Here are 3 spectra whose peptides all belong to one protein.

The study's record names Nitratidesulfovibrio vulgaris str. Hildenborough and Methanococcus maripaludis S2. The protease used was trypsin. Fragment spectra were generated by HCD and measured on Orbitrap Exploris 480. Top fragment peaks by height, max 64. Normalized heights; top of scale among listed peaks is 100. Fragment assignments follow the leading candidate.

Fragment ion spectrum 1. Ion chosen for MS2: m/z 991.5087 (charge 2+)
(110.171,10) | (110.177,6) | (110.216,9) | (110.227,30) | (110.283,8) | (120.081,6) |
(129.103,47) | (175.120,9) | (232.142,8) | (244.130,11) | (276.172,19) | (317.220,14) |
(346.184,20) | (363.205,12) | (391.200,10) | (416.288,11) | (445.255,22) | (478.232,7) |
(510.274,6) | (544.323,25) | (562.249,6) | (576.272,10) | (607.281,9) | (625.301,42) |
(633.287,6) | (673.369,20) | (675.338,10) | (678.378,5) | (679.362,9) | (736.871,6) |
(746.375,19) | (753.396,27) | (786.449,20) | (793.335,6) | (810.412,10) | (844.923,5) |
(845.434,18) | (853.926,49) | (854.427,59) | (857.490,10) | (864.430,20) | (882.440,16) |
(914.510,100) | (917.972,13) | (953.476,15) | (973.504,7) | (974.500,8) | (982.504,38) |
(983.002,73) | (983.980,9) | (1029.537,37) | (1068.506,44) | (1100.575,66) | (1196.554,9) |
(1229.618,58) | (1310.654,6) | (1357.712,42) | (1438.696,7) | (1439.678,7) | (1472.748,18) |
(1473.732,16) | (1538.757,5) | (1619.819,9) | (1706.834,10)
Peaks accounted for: 175.12 (y(1) +R), 232.14 (y(2) +G), 346.18 (y(3) +N), 445.26 (y(4) +V), 544.32 (y(5) +V), 673.37 (y(6) +E), 786.45 (y(7) +L), 857.49 (y(8) +A), 914.51 (y(9) +G), 1029.54 (y(10) +D), 1100.58 (y(11) +A), 1229.62 (y(12) +E), 1357.71 (y(13) +K), 679.36 (y(13)²⁺), 1472.75 (y(14) +D), 736.87 (y(14)²⁺), 1619.82 (y(15) +F), 810.41 (y(15)²⁺), 1706.83 (y(16) +S), 853.93 (y(16)²⁺), 917.97 (y(17)²⁺ +K), 276.17 (b(2) +FK), 363.21 (b(3) +S), 510.27 (b(4) +F), 625.30 (b(5) +D), 753.40 (b(6) +K), 882.44 (b(7) +E), 953.48 (b(8) +A), 1068.51 (b(9) +D), 1196.55 (b(11) +GA), 1438.70 (b(13) +LE), 844.92 (y(16)-H2O²⁺), 864.43 (b(7)-H2O), 982.50 (precursor-H2O²⁺), 983.00 (precursor-NH3²⁺), 244.13 (internal DK), 391.20 (internal FDK), 478.23 (internal KSFD), 120.08 (imm. F), 854.43 (y(16)²⁺ M+1)
Candidate sequences:
#1 FKSFDKEADGALEVVNGR, 0.99

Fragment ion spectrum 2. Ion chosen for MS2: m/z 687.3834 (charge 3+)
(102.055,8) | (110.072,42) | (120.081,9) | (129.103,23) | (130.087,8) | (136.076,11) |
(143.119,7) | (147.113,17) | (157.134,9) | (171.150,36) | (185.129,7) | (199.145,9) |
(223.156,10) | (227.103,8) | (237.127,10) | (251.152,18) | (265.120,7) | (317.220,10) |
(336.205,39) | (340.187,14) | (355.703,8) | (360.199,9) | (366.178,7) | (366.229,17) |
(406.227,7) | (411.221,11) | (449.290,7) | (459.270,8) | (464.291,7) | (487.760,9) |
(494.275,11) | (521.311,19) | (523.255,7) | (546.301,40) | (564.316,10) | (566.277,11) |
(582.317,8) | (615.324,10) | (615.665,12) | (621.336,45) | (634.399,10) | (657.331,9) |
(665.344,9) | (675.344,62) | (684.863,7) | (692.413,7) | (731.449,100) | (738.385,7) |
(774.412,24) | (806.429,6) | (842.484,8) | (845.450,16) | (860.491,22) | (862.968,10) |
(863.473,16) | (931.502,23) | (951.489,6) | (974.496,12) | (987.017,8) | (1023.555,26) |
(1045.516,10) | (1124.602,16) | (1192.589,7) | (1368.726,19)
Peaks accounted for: 147.11 (y(1) +K), 317.22 (y(3) +GI), 464.29 (y(4) +F), 521.31 (y(5) +G), 634.40 (y(6) +L), 731.45 (y(7) +P), 366.23 (y(7)²⁺), 860.49 (y(8) +E), 1023.56 (y(9) +Y), 1124.60 (y(10) +T), 1368.73 (y(12) +PF), 684.86 (y(12)²⁺), 806.43 (y(14)²⁺ +DK), 862.97 (y(15)²⁺ +L), 931.50 (y(16)²⁺ +H), 621.34 (y(16)³⁺), 199.15 (b(2) +VV), 336.21 (b(3) +H), 449.29 (b(4) +L), 564.32 (b(5) +D), 692.41 (b(6) +K), 665.34 (b(11)²⁺), 129.10 (y(1)-H2O), 130.09 (y(1)-NH3), 842.48 (y(8)-H2O), 546.30 (b(5)-H2O), 171.15 (a(2)), 223.16 (internal HL-CO), 227.10 (internal EP), 251.15 (internal HL), 265.12 (internal TY), 340.19 (internal EPL), 366.18 (internal HLD), 494.28 (internal HLDK), 102.06 (imm. E), 110.07 (imm. H), 120.08 (imm. F), 136.08 (imm. Y), 863.47 (y(15)²⁺ M+1)
Candidate sequences:
#1 VVHLDKPFTYEPLGFGIK, 0.99
Probably co-isolated: ALIHTAHDADFKPELLEAVESVNAR [z=4] - 185.13 (b(2)), 360.20 (y(3)), 459.27 (y(4)), 675.34 (y(6)), 774.41 (y(7)), 845.45 (y(8)), 974.50 (y(9)), 1045.52 (b(10))

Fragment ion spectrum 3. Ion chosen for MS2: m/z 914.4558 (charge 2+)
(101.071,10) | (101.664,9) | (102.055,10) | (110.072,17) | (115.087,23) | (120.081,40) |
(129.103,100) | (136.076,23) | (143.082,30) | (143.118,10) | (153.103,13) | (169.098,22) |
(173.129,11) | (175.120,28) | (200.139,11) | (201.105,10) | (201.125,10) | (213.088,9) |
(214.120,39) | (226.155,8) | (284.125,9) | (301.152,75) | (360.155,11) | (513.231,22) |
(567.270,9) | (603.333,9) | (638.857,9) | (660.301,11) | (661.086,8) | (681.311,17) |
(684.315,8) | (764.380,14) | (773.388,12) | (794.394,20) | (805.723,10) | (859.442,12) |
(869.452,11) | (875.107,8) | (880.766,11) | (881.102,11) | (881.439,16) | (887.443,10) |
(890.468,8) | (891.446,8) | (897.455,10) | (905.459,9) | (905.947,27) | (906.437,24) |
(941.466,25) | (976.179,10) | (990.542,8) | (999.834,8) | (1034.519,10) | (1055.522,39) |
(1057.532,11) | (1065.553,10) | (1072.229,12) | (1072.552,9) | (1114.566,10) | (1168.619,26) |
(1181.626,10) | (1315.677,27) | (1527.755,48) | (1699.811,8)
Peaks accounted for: 175.12 (y(1) +R), 567.27 (y(4) +NFM), 681.31 (y(5) +N), 794.39 (y(6) +L), 941.47 (y(7) +F), 1055.52 (y(8) +N), 1315.68 (y(10) +FL), 1527.76 (y(12) +PD), 764.38 (y(12)²⁺), 1699.81 (y(14) +GD), 301.15 (b(3) +KGD), 513.23 (b(5) +PD), 660.30 (b(6) +F), 773.39 (b(7) +L), 887.44 (b(8) +N), 169.10 (b(2)-NH3), 284.13 (b(3)-NH3), 905.95 (precursor-NH3²⁺), 213.09 (internal DP), 360.16 (internal PDF), 120.08 (imm. F)
Candidate sequences:
#1 KGDPDFLNFLNNFMR, 0.99

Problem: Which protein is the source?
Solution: Amino acid ABC transporter, periplasmic amino acid-binding protein (DVU_0966, Q72DG3, Nitratidesulfovibrio vulgaris).

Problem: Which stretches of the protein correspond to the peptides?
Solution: FKSFDKEADGALEVVNGR (174-191), VVHLDKPFTYEPLGFGIK (214-231), KGDPDFLNFLNNFMR (232-246).

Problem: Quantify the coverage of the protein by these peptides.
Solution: 51 out of 272 residues (19%).